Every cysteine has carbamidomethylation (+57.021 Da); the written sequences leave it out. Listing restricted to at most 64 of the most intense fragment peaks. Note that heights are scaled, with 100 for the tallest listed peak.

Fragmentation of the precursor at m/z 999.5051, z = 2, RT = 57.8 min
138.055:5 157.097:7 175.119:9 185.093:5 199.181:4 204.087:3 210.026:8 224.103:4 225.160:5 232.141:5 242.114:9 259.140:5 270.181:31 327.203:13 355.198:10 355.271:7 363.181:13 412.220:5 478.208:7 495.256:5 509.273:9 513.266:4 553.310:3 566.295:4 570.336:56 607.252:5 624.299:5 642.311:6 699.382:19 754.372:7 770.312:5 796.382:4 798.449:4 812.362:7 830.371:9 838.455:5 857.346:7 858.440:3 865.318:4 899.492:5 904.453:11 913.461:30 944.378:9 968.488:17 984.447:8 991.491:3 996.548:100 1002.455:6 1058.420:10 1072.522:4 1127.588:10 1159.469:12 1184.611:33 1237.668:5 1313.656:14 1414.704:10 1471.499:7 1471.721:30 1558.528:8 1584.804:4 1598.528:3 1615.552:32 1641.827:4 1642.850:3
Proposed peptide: ATPSGLGTEGMPTVEPGLQR - 99%
Modified residues: none
Molecular formula: C84H140N24O30S
Calculated mass: 1996.9888 Da
Precursor error: +3.4 ppm
Share of listed intensity explained: 59%
Backbone bonds with an ion: 14 of 19
Protein match: Putative RNA-binding protein 15B (RBM15B, Q8NDT2)
Measured neutral mass: 1996.996 Da
Annotated peaks:
| m/z | ion |
|---|---|
| 157.097 | int(PS-CO) |
| 175.119 | y1 |
| 185.093 | int(PS) |
| 224.103 | int(PSG-H2O) |
| 242.114 | int(PSG) |
| 355.198 | int(PSGL) |
| 412.220 | int(PSGLG) |
| 509.273 | b6-H2O |
| 513.266 | int(PSGLGT) |
| 553.310 | y5-NH3 |
| 566.295 | b7-H2O |
| 570.336 | y5 |
| 699.382 | y6 |
| 796.382 | b9-H2O |
| 798.449 | y7 |
| 899.492 | y8 |
| 904.453 | y18-H2O++ |
| 913.461 | y18++ |
| 984.447 | b11-H2O |
| 996.548 | y9 |
| 1002.455 | b11 |
| 1127.588 | y10 |
| 1184.611 | y11 |
| 1313.656 | y12 |
| 1414.704 | y13 |
| 1471.721 | y14 |
| 1584.804 | y15 |
| 1641.827 | y16 |

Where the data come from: Sample species: Homo sapiens. Sample conditions: material: bladder tissue; method: LC-MS/MS, Q Exactive HF. Fragmentation: HCD.